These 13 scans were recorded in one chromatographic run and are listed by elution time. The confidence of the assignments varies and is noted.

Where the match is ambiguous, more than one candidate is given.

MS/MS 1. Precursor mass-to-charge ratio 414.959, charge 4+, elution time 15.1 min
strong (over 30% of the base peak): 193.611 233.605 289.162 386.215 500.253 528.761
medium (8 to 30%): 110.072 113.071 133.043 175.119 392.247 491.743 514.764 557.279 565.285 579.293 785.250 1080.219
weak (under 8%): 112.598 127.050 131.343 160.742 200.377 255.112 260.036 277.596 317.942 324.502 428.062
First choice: RRLDASEGGGGTNPGGR, probability 90%
Neutral mass: 1655.807 Da
Assigned peaks:
175.119 → y1
193.611 → y4(2+)
289.162 → y3
386.215 → y4
491.743 → b10-NH3(2+)
500.253 → y5
528.761 → b11(2+)
579.293 → b12(2+)

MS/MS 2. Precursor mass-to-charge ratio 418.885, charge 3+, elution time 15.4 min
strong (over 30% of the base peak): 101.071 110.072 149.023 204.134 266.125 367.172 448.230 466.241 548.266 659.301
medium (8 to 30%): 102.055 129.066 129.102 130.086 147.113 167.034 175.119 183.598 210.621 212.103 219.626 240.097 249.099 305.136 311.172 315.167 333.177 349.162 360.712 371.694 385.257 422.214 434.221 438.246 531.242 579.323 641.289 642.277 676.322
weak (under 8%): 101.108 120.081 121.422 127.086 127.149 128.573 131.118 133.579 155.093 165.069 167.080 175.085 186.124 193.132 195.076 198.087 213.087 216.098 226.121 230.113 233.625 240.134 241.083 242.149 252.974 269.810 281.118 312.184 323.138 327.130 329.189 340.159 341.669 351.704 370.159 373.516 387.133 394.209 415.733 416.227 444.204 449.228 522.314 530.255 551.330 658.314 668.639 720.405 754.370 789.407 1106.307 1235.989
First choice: HQTVLQNTEGK, probability 99%
Neutral mass: 1253.633 Da
Assigned peaks:
101.071 → immonium Q
101.108 → immonium K
102.055 → immonium E
110.072 → immonium H
129.102 → y1-H2O
130.086 → y1-NH3
147.113 → y1
175.085 → b3-H2O(2+)
186.124 → y2-H2O
198.087 → int NT-H2O
204.134 → y2
212.103 → int QT-H2O
216.098 → int NT
230.113 → int QT
233.625 → b4(2+)
242.149 → int LQ
249.099 → b2-NH3
266.125 → b2
315.167 → y3-H2O
333.177 → y3
349.162 → b3-H2O
367.172 → b3
434.221 → y4
438.246 → a4
448.230 → b4-H2O
466.241 → b4
530.255 → y5-H2O
531.242 → y5-NH3
548.266 → y5
551.330 → a5
579.323 → b5
658.314 → y6-H2O
659.301 → y6-NH3
676.322 → y6
789.407 → y7

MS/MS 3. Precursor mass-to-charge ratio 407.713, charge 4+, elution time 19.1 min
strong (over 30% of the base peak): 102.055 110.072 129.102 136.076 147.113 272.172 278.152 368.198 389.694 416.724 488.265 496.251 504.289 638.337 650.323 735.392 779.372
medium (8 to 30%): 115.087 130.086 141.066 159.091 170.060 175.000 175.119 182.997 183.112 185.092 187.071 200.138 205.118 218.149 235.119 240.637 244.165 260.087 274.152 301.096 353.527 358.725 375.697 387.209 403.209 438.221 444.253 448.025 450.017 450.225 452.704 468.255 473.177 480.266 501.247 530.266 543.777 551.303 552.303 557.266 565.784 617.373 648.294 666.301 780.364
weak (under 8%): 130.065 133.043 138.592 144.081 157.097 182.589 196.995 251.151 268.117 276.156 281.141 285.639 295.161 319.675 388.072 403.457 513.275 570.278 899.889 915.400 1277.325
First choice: QVREPGEPPSAAHPR, probability 99%
Neutral mass: 1626.823 Da
Assigned peaks:
102.055 → immonium E
110.072 → immonium H
157.097 → int PS-CO
175.119 → y1
185.092 → int PS
187.071 → int GE
200.138 → a2
205.118 → y3(2+)
235.119 → int HP
240.637 → y4(2+)
272.172 → y2
276.156 → y5(2+)
278.152 → y8(3+)
319.675 → y6(2+)
368.198 → y7(2+)
375.697 → y14(4+)
389.694 → b7-H2O(2+)
403.209 → precursor-H2O(4+)
403.457 → precursor-NH3(4+)
416.724 → y8(2+)
438.221 → b8-H2O(2+)
480.266 → y4
496.251 → b4-NH3
501.247 → y10-NH3(2+)
513.275 → b4
530.266 → b10-H2O(2+)
551.303 → y5
565.784 → b11-H2O(2+)
638.337 → y6
650.323 → b6-NH3
735.392 → y7
779.372 → b7-NH3

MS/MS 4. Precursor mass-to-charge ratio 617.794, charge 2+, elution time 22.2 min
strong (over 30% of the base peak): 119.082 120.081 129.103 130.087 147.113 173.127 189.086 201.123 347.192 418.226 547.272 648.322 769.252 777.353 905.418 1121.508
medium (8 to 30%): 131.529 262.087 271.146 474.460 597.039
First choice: LSEQETEAAEK, probability 99%
Neutral mass: 1233.573 Da
Assigned peaks:
129.103 → y1-H2O
130.087 → y1-NH3
147.113 → y1
173.127 → a2
201.123 → b2
347.192 → y3
418.226 → y4
547.272 → y5
648.322 → y6
777.353 → y7
905.418 → y8

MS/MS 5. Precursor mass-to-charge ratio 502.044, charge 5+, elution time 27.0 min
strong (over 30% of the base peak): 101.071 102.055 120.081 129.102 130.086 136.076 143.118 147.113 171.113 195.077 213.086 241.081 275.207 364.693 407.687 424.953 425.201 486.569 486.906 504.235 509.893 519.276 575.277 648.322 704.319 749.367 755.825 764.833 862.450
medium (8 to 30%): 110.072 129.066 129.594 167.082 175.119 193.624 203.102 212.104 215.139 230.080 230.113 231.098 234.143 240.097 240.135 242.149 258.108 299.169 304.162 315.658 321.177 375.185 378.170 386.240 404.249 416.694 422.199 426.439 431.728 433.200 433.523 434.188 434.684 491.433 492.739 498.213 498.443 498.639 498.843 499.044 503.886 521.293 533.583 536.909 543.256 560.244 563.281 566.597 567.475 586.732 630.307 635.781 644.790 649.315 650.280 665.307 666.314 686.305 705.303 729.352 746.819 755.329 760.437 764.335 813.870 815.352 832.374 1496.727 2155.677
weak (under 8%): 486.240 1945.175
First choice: QETENEKDRADQTVLTEDEKK, probability 90%
Neutral mass: 2505.184 Da
Assigned peaks:
101.071 → a1
102.055 → immonium E
129.102 → y1-H2O
129.594 → y2-NH3(2+)
130.086 → y1-NH3
147.113 → y1
193.624 → y3-H2O(2+)
230.113 → a2
240.097 → b2-H2O
241.081 → b2-NH3
258.108 → b2
275.207 → y2
315.658 → y5-H2O(2+)
321.177 → y8(3+)
375.185 → y6(2+)
386.240 → y3-H2O
404.249 → y3
431.728 → y7(2+)
498.443 → precursor-H2O(5+)
498.639 → precursor-NH3(5+)
498.843 → precursor-NH3(5+) 13C
499.044 → precursor-NH3(5+) 13C2
519.276 → y4
630.307 → y5-H2O
648.322 → y5
650.280 → b11-NH3(2+)
749.367 → y6
764.335 → b13-H2O(2+)
764.833 → b13-NH3(2+)
813.870 → b14-H2O(2+)
862.450 → y7

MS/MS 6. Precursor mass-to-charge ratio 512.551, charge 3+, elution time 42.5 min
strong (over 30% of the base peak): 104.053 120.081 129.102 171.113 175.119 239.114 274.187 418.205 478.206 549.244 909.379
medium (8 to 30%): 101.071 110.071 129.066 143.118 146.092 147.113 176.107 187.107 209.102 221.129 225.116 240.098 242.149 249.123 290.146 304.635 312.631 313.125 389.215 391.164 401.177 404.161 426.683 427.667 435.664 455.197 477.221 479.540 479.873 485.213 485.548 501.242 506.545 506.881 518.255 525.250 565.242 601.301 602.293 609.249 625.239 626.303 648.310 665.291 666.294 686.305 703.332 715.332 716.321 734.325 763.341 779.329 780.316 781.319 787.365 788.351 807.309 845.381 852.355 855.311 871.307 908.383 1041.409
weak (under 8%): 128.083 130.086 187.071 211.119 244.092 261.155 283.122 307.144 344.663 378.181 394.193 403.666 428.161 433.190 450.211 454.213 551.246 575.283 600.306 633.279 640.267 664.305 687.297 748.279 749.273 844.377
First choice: QQTHM[Oxidation]MDVMQDR, probability 50%; QQTHMM[Oxidation]DVMQDR, probability 50%
The doubt is over which residue is modified.
Neutral mass: 1534.631 Da
Assigned peaks (first sequence):
101.071 → a1
104.053 → immonium M
110.071 → immonium H
175.119 → y1
239.114 → b2-H2O
240.098 → b2-NH3
290.146 → y2
312.631 → b5-H2O(2+)
313.125 → b5-NH3(2+)
401.177 → y3-NH3
418.205 → y3
435.664 → b7-H2O(2+)
477.221 → b4-H2O
478.206 → b4-NH3
506.545 → precursor-H2O(3+)
506.881 → precursor-NH3(3+)
549.244 → y4
625.239 → b5-NH3
640.267 → y10(2+)
648.310 → y5
763.341 → y6
871.307 → b7-NH3
1041.409 → y8

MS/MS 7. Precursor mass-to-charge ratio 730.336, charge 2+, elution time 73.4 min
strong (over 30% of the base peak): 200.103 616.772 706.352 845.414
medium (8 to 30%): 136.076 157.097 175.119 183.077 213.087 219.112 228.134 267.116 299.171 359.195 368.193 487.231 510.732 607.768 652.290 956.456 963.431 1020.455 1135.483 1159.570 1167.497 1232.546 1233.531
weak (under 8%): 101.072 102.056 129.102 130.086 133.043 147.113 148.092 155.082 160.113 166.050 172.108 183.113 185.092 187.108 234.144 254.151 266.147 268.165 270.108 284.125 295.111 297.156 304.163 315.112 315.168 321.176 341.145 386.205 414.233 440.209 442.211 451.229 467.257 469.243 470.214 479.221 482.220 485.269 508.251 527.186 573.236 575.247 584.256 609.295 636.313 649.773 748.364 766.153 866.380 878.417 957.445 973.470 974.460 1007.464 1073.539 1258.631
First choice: VGAPDGPC[Carbamidomethyl]PTGFER, probability 99%
Neutral mass: 1458.657 Da
Assigned peaks:
102.056 → immonium E
129.102 → a2
133.043 → immonium C(cam)
155.082 → int GP
157.097 → b2
175.119 → y1
185.092 → int PD-CO
213.087 → int PD
228.134 → b3
270.108 → int PDG
284.125 → int APD
304.163 → y2
315.112 → int GPC[Carbamidomethyl]
341.145 → int GAPD
440.209 → b5
451.229 → y3
479.221 → b6-H2O
482.220 → y8(2+)
508.251 → y4
510.732 → y9(2+)
607.768 → y11-H2O(2+)
609.295 → y5
616.772 → y11(2+)
652.290 → y12(2+)
706.352 → y6
866.380 → y7
963.431 → y8
1020.455 → y9
1135.483 → y10
1232.546 → y11
Likely also present: YMC[Carbamidomethyl]ENQDSISSK, charge 2, m/z 731.30; its peaks: y1 147.113, y2 234.144, b2 295.111, y3 321.176, y8 878.417, y9 1007.464, y10 1167.497

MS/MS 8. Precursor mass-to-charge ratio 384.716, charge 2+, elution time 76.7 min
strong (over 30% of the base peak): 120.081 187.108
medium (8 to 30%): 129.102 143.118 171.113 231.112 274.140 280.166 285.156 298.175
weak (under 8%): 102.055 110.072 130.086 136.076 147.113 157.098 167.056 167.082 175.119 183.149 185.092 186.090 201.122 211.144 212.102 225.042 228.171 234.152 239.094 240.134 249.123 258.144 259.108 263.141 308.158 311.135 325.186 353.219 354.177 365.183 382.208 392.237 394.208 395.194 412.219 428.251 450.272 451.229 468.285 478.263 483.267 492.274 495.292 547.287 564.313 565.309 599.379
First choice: VANPLSPA, probability 99%
Neutral mass: 767.417 Da
Assigned peaks:
143.118 → a2
157.098 → int SP-CO
167.082 → int SP-H2O
171.113 → b2
183.149 → int PL-CO
185.092 → int SP
187.108 → y2
201.122 → int LS
211.144 → int PL
212.102 → int NP
274.140 → y3
280.166 → int PLS-H2O
285.156 → b3
298.175 → int PLS
325.186 → int NPL
365.183 → b4-NH3
382.208 → b4
412.219 → int NPLS
478.263 → b5-NH3
495.292 → b5
564.313 → b6-H2O

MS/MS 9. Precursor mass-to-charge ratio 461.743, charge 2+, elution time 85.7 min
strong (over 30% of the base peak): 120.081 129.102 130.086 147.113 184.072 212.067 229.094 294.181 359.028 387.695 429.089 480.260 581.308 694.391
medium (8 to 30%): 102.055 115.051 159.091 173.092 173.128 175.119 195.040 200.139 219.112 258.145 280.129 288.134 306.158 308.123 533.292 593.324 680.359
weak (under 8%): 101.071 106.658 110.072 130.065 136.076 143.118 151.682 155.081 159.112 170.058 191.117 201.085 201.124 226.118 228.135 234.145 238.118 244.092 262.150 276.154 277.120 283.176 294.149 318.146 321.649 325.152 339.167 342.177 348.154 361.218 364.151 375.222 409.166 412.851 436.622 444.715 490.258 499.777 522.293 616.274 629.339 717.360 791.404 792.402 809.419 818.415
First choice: NNITWFK, probability 99%
Neutral mass: 921.471 Da
Assigned peaks:
120.081 → immonium F
129.102 → y1-H2O
130.086 → y1-NH3
147.113 → y1
159.091 → immonium W
200.139 → int NI-CO
212.067 → b2-NH3
228.135 → int NI
229.094 → b2
288.134 → int TW
294.181 → y2
325.152 → b3-NH3
342.177 → b3
480.260 → y3
581.308 → y4
694.391 → y5
791.404 → y6-NH3

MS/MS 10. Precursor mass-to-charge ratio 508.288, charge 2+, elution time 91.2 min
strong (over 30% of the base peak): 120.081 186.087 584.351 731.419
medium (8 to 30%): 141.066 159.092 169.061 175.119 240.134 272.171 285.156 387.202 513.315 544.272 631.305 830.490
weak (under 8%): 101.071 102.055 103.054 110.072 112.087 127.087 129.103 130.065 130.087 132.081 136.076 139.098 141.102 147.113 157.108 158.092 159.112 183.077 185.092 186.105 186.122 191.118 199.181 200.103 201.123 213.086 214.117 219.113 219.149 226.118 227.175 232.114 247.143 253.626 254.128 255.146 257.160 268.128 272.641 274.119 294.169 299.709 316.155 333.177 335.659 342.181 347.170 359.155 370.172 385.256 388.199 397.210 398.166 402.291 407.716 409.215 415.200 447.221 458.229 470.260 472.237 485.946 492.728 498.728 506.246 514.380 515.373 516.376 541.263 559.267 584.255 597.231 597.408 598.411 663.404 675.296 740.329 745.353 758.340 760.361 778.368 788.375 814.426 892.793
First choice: ANVFAQLPR, probability 99%
Neutral mass: 1014.561 Da
Assigned peaks:
101.071 → immonium Q
112.087 → immonium R-NH3
120.081 → immonium F
157.108 → y1-H2O
158.092 → a2
169.061 → b2-NH3
175.119 → y1
186.087 → b2
186.122 → int NV-CO
191.118 → int FA-CO
200.103 → int AQ
214.117 → int NV
219.113 → int FA
219.149 → int VF-CO
247.143 → int VF
255.146 → y2-NH3
257.160 → y4(2+)
268.128 → b3-NH3
272.171 → y2
285.156 → b3
347.170 → int FAQ
385.256 → y3
415.200 → b4-NH3
513.315 → y4
584.351 → y5
731.419 → y6
830.490 → y7

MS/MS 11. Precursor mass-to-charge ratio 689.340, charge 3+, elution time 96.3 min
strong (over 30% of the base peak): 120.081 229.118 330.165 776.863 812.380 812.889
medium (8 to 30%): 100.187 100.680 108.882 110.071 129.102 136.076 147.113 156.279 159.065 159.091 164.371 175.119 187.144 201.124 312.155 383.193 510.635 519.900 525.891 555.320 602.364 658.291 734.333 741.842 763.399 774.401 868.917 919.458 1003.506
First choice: IDTIAADESFTQGDLGERK, probability 90%
Neutral mass: 2064.998 Da
Assigned peaks:
120.081 → immonium F
129.102 → y1-H2O
147.113 → y1
201.124 → a2
229.118 → b2
312.155 → b3-H2O
330.165 → b3
602.364 → y5
774.401 → y7
776.863 → y14(2+)
812.380 → y15(2+)
812.889 → y15(2+) 13C
868.917 → y16(2+)
919.458 → y17(2+)
1003.506 → y9

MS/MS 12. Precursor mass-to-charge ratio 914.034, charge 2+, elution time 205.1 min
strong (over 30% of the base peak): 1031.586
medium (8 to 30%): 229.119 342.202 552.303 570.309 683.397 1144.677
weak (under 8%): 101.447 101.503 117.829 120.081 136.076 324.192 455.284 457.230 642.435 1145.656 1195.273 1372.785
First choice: EVILDLIPYEGIVVVR, probability 90%
Neutral mass: 1826.053 Da
Assigned peaks:
136.076 → immonium Y
229.119 → b2
324.192 → b3-H2O
342.202 → b3
455.284 → b4
552.303 → b5-H2O
570.309 → b5
642.435 → y6
683.397 → b6
1031.586 → y9
1144.677 → y10
1372.785 → y12

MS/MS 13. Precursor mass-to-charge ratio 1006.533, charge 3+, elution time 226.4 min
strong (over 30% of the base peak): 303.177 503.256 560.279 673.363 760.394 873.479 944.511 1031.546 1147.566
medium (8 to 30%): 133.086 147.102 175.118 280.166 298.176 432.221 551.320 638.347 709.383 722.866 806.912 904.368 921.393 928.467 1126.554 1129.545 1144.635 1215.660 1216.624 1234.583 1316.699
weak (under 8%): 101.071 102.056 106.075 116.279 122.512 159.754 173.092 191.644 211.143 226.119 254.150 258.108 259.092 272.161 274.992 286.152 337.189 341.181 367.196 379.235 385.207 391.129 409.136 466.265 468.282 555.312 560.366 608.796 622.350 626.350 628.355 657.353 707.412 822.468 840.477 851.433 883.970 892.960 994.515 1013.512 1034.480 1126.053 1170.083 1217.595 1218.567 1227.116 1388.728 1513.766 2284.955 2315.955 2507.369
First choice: SSM[Oxidation]SPTTNVLLSPLSVATALSALSLGAEQR, probability 99%
Neutral mass: 3016.577 Da
Assigned peaks:
101.071 → immonium Q
102.056 → immonium E
173.092 → int AT
175.118 → y1
211.143 → int PL
254.150 → int VAT-H2O
258.108 → b3-CH4SO
272.161 → int VAT
280.166 → int LSP-H2O
286.152 → y2-NH3
298.176 → int LSP
303.177 → y2
337.189 → y6(2+)
385.207 → int SPLS
391.129 → b4-H2O
409.136 → b4
432.221 → y3
468.282 → int PLSVA
503.256 → y4
560.279 → y5
626.350 → int PTTNVL
673.363 → y6
760.394 → y7
873.479 → y8
904.368 → b9-NH3
921.393 → b9
944.511 → y9
1031.546 → y10
1034.480 → b10
1129.545 → b11-H2O
1144.635 → y11
1147.566 → b11
1215.660 → y12
1234.583 → b12
1316.699 → y13
1513.766 → b15-H2O

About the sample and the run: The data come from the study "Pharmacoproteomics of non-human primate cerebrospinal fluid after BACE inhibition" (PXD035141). In terms of species, the sample is from Macaca mulatta. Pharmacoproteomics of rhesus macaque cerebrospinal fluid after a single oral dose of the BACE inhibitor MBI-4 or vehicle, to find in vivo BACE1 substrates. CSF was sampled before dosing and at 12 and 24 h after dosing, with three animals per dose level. Sample details: material: cerebrospinal fluid. Protease: trypsin. The mass spectrometer used was Q Exactive, with HCD as the fragmentation method.